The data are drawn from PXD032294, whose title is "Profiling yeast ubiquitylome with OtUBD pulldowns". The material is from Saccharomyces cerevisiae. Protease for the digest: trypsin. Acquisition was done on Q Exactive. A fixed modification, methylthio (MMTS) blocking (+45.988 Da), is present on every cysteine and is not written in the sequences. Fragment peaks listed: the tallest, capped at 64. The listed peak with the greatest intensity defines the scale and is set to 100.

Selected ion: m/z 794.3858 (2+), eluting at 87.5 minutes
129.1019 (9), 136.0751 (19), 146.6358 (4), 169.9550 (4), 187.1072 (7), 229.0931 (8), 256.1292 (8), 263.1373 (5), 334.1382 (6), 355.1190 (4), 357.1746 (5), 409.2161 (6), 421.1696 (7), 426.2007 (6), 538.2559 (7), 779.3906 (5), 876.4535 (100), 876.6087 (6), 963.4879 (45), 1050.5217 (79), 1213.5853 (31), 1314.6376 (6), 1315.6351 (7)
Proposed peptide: VSSTYSSPGALEFSR - firm, 99%
Calculated mass: 1586.7577 Da; Precursor error: -0.4 ppm; Intensity explained: 85%; Neutral mass: 1586.757 Da
Labelled peaks: {"409.2161": "y3", "779.3906": "y7", "876.4535": "y8", "963.4879": "y9", "1213.5853": "y11", "1314.6376": "y12", "187.1072": "b2", "538.2559": "b5", "1050.5217": "b11", "256.1292": "b3-H2O", "357.1746": "b4-H2O", "136.0751": "Y immonium", "1315.6351": "y12 isotope"}